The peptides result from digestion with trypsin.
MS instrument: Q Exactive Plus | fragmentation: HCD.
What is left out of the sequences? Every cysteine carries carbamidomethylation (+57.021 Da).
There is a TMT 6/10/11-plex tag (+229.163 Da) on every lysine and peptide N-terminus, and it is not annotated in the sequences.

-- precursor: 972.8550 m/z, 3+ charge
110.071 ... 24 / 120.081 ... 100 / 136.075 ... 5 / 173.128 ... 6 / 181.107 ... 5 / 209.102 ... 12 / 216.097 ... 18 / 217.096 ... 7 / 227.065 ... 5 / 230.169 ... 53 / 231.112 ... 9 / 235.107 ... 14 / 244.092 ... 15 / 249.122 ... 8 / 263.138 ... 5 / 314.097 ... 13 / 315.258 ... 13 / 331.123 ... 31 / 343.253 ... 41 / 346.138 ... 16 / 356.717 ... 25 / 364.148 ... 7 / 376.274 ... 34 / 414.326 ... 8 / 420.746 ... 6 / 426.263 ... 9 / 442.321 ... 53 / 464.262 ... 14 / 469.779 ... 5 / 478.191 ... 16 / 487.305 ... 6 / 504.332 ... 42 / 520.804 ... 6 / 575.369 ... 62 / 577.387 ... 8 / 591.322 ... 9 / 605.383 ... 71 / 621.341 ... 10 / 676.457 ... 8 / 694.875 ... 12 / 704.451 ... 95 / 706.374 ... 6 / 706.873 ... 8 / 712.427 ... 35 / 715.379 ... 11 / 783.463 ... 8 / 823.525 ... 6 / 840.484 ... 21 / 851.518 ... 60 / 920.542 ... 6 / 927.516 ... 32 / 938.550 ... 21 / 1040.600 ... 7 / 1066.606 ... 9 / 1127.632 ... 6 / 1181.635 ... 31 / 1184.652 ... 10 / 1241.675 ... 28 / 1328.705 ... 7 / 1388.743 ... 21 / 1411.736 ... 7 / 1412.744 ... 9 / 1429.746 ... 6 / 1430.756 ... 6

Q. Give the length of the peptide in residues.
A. Number of residues: 23.

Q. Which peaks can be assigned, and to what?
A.
* 376.274 = y1 +K
* 504.332 = y2 +Q
* 575.369 = y3 +A
* 712.427 = y4 +H
* 356.717 = y4^2+
* 783.463 = y5 +A
* 840.484 = y6 +G
* 420.746 = y6^2+
* 927.516 = y7 +S
* 464.262 = y7^2+
* 1040.600 = y8 +L
* 520.804 = y8^2+
* 1127.632 = y9 +S
* 1184.652 = y10 +G
* 1241.675 = y11 +G
* 621.341 = y11^2+
* 1388.743 = y12 +F
* 694.875 = y12^2+
* 343.253 = b1 +L
* 442.321 = b2 +V
* 605.383 = b3 +Y
* 704.451 = b4 +V
* 851.518 = b5 +F
* 938.550 = b6 +S
* 1066.606 = b7 +Q
* 1181.635 = b8 +D
* 1328.705 = b9 +F
* 1429.746 = b10 +T
* 487.305 = y2-17
* 920.542 = b6-18
* 1411.736 = b10-18
* 315.258 = a1
* 414.326 = a2
* 577.387 = a3
* 676.457 = a4
* 823.525 = a5
* 181.107 = int(AH-28)
* 209.102 = int(AH)
* 216.097 = int(SQ)
* 217.096 = int(FS-18)
* 231.112 = int(FT-18)
* 235.107 = int(FS)
* 244.092 = int(QD)
* 249.122 = int(FT)
* 263.138 = int(VY)
* 331.123 = int(SQD)
* 346.138 = int(DFT-18)
* 364.148 = int(DFT)
* 478.191 = int(FSQD)
* 110.071 = immonium H
* 120.081 = immonium F
* 136.075 = immonium Y
* 230.169 = intact tag
* 1412.744 = b10-18 isotope
* 1430.756 = b10 isotope

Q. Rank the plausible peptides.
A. LVYVFSQDFTVFGGSLSGAHAQK, probability 99%

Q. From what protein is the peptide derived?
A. Propionyl-CoA carboxylase beta chain, mitochondrial (Pccb, Q99MN9), residues 120 to 142.

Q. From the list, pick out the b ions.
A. b1, b2, b3, b4, b5, b6, b7, b8, b9 and b10.

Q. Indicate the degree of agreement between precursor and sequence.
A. Compared with the calculated m/z (972.8602), the error amounts to -5.3 ppm.